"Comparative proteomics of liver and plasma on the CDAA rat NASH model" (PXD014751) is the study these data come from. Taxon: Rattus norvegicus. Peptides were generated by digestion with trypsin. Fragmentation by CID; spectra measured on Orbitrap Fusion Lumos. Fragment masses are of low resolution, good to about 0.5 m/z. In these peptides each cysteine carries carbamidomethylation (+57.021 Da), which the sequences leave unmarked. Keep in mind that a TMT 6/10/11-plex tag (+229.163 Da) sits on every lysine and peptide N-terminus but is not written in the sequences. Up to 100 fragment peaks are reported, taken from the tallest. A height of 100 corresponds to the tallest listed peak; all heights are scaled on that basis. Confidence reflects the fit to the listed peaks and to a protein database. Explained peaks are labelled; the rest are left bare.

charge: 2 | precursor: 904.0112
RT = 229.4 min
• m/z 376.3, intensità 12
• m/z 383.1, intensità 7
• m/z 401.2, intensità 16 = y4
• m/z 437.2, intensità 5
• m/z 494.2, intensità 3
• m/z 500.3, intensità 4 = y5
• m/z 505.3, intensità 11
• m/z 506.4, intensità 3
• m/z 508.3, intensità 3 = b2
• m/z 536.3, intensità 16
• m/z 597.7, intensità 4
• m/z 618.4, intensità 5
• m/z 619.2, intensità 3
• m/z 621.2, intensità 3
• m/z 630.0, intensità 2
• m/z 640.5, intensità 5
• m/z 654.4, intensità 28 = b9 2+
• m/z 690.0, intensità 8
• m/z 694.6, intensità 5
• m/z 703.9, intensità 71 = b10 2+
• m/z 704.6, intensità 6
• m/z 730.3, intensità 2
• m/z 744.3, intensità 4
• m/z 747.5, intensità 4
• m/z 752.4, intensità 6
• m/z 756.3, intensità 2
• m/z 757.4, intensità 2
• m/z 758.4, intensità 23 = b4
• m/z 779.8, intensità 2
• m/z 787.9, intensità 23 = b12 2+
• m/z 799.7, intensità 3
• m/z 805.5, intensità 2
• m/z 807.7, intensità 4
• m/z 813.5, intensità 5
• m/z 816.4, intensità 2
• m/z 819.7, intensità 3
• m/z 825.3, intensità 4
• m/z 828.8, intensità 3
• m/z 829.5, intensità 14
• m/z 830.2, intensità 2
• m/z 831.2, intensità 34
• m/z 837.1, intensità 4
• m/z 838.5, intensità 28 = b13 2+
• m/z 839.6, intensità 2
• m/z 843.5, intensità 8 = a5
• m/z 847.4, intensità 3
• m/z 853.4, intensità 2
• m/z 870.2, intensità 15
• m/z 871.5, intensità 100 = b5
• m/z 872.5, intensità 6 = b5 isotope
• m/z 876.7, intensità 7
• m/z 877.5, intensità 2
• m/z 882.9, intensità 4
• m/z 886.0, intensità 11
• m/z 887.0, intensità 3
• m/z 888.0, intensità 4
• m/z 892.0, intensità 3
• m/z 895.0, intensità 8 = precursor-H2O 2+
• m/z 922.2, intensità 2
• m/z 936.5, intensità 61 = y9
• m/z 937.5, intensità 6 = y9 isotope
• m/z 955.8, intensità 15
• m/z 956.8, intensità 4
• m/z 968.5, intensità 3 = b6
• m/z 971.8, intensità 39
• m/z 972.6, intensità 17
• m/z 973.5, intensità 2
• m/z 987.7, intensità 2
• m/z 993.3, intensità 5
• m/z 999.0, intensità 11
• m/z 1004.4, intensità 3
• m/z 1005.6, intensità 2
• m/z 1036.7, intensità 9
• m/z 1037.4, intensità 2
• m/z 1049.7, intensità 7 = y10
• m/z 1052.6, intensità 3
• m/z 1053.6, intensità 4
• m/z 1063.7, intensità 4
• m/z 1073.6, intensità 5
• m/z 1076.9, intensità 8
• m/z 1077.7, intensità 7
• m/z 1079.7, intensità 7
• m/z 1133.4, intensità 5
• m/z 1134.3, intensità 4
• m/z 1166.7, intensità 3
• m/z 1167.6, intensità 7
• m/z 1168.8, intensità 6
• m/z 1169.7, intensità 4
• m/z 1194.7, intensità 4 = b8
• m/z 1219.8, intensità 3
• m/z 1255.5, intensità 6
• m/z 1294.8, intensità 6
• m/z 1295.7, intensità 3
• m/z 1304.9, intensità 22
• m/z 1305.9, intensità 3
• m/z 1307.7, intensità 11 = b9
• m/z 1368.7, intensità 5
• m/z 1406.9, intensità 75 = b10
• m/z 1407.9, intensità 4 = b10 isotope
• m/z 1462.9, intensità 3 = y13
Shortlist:
#1 DYLHLPPEIVPATL, 0.99
Modifications: only the fixed ones
Error: -2.9 ppm
Matched intensity: 50%
Bonds covered: 10 of 13
Peptide ends: one end was not made by the enzyme